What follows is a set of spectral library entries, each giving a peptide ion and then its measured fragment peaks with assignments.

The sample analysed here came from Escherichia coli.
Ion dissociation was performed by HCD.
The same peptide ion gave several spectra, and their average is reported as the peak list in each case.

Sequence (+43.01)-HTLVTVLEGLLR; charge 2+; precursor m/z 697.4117
	1223.734:10
	1213.750:49 "y11"
	1195.741:5 "y11-18"
	1169.722:3
	1138.683:5
	1112.703:48 "y10"
	999.619:73 "y9"
	900.550:100 "y8"
	856.525:2
	799.503:25 "y7"
	700.435:31 "y6"
	688.405:5 "precursor-18^2"
	679.892:8
	675.909:17
	666.903:70
	659.351:2
	658.394:2
	587.350:12 "y5"
	577.310:6 "b5-18"
	560.283:9
	534.301:2
	494.272:8 "b4"
	477.244:6
	476.262:2 "b4-18"
	458.308:25 "y4"
	451.266:7
	449.251:4
	433.257:4
	395.203:22 "b3"
	378.176:11
	377.193:18 "b3-18"
	367.208:3 "a3"
	360.166:4
	352.198:5
	351.179:4
	350.182:11
	349.198:3
	334.187:5
	334.151:30
	332.171:4
	316.176:2
	308.172:2
	306.191:2
	306.156:21
	290.162:4
	288.203:2 "y2"
	282.119:32 "b2"
	271.176:3 "y2-17"
	265.092:12
	264.109:19 "b2-18"
	247.083:2
	239.114:29
	238.094:4
	221.103:14
	215.139:3 "int TL"
	195.087:5
	181.072:39 "b1"
	175.119:15 "y1"
	164.045:3
	153.077:34 "a1"
	120.081:2
	110.072:52 "immonium H"
	100.063:4
	100.056:2
Estimated probability: 99%

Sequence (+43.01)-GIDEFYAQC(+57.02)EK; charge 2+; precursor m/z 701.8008
	1189.479:25 "y9"
	1074.453:18 "y8"
	945.407:54 "y7"
	860.447:5
	798.344:90 "y6"
	741.388:13
	684.372:9
	635.282:77 "y5"
	628.270:9
	605.258:12 "b5"
	564.243:31 "y4"
	552.771:14
	547.220:30 "y4-17"
	546.233:13 "y4-18"
	458.187:52 "b4"
	436.185:76 "y3"
	415.182:9
	392.144:17 "int DEF"
	363.165:9 "int YAQ"
	358.161:18 "int IDE"
	329.145:74 "b3"
	326.244:20
	311.171:7
	311.136:10 "b3-18"
	290.079:12 "int C(+57.02)E"
	288.203:11
	286.140:42
	258.145:10 "y2-18"
	245.076:100 "int DE"
	229.118:33 "int ID"
	226.119:9
	221.128:5
	217.081:15 "int DE-28"
	215.139:10
	214.118:49 "b2"
	213.160:21
	201.123:17 "int ID-28"
	200.139:6
	200.103:13 "int AQ"
	199.180:10
	199.144:12
	197.128:11
	186.124:21 "a2"
	185.165:22
	185.056:5
	183.113:8
	175.119:29
	173.092:9
	171.113:29
	159.092:17
	157.133:8
	147.113:38 "y1"
	143.118:30
	136.076:45 "immonium Y"
	133.043:18 "immonium C(cam)"
	130.086:29 "y1-17"
	130.065:8
	129.102:59 "y1-18"
	129.066:5
	127.086:11
	120.081:66 "immonium F"
	110.072:26
	102.055:11 "immonium E"
	101.071:18 "immonium Q"
Estimated probability: 99%

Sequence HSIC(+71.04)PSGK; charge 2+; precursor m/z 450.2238
	801.390:10
	762.384:9 "y7"
	743.415:10
	714.357:8
	697.417:6
	672.352:6
	670.328:47
	653.305:5
	612.322:9
	569.281:23
	562.270:7 "y5"
	514.277:20
	441.754:17
	441.230:9 "precursor-18^2"
	440.237:33
	388.222:21 "y4"
	360.188:6
	348.185:12
	335.668:11
	303.178:17
	289.137:9
	288.155:6
	286.154:6
	276.155:20
	272.110:12
	249.165:6
	249.100:6
	248.162:6
	246.133:6
	234.131:19
	229.122:11
	225.098:13 "b2"
	220.622:12
	217.105:21
	216.121:17
	205.106:6
	204.137:6 "y2"
	204.120:11
	203.105:6
	201.124:100
	187.095:9
	183.114:7
	175.119:52
	174.100:7
	169.098:6
	162.099:16
	159.114:6
	158.094:6
	157.073:10
	156.089:6
	155.082:5
	147.113:13 "y1"
	147.060:6
	145.072:14
	144.088:37
	141.103:8
	132.088:59
	130.087:7 "y1-17"
	129.103:24 "y1-18"
	120.081:10
	115.088:6
	115.062:16
	112.087:9
	110.072:82 "immonium H"
Estimated probability: 99%